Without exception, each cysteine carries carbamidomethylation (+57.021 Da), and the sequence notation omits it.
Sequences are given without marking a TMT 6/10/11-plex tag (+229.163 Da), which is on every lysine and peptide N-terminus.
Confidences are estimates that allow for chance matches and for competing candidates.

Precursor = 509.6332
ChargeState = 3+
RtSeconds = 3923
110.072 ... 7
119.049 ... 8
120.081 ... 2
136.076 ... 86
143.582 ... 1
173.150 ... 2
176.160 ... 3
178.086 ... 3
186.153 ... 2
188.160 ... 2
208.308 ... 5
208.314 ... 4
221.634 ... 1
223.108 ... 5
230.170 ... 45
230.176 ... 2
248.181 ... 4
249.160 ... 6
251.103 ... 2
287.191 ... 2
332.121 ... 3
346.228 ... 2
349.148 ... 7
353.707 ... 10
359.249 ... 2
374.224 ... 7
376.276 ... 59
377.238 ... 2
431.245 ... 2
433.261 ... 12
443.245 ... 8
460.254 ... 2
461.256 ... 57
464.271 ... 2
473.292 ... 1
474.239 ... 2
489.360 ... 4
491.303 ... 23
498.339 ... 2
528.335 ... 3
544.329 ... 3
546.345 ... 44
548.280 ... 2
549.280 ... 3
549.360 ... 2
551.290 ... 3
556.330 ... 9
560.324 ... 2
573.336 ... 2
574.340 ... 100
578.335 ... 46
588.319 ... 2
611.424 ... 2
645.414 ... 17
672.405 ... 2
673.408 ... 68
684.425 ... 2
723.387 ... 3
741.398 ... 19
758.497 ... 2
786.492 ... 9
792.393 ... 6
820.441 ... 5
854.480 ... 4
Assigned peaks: imm(Y) 136.076, internal-YS-CO 223.108, intact tag 230.170, internal-YS 251.103, b1 287.191, a2 346.228, y1-NH3 359.249, b2 374.224, y1 376.276, a3 433.261, b3-H2O 443.245, b3 461.256, y2-H2O 473.292, y2 491.303, a4 546.345, b4-H2O 556.330, y3-H2O 560.324, b4 574.340, y3 578.335, a5 645.414, b5 673.408, y4-H2O 723.387, y4 741.398, a6 758.497, b6 786.492, y5 854.480
Candidate sequences:
#1 GSSLVLYSDK (99%)
Bond coverage: 9 of 9
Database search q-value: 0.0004
Neutral mass: 1525.878 Da
Order not fixed by the main ion series: none

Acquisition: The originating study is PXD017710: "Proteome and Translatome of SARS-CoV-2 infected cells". Origin (species): Homo sapiens. Recorded for this sample: run type: fraction series; material: cells; fraction: 5. Digested with trypsin. MS2 spectra: HCD, acquired on Q Exactive HF.